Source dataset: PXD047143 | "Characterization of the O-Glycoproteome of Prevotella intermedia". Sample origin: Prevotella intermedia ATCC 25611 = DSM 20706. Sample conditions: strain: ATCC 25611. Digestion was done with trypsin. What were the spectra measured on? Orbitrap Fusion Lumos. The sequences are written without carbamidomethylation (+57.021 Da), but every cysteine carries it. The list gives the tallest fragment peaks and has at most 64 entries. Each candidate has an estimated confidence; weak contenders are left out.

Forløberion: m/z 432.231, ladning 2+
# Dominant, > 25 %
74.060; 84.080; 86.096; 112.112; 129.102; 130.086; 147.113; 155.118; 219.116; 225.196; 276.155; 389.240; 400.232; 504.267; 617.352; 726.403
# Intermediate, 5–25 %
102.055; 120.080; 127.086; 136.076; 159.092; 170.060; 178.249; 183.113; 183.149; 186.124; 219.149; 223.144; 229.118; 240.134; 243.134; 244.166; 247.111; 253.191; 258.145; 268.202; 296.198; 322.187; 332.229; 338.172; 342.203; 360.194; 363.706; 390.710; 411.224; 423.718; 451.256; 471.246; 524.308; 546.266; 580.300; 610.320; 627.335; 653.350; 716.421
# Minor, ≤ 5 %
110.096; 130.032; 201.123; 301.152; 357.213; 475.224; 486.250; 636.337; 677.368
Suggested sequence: M(ox)VLDLEK, very strong, 99%
Modified residues: oxidation on M1
Chemical formula: C37H66N8O13S
Share of listed intensity explained: 63%
Marked peaks: 147.113 [y1], 276.155 [y2], 389.240 [y3], 504.267 [y4], 617.352 [y5], 716.421 [y6], 247.111 [b2], 360.194 [b3], 475.224 [b4], 129.102 [y1-H2O], 130.086 [y1-NH3], 258.145 [y2-H2O], 183.113 [b2-CH4SO], 296.198 [b3-CH4SO], 411.224 [b4-CH4SO], 524.308 [b5-CH4SO], 653.350 [b6-CH4SO], 219.116 [a2], 400.232 [parent-CH4SO 2+], 423.718 [parent-NH3 2+], 201.123 [internal LD-CO], 229.118 [internal LD], 243.134 [internal LE], 342.203 [internal LDL], 471.246 [internal LDLE], 84.080 [immonium K-NH3], 86.096 [immonium L/I], 102.055 [immonium E]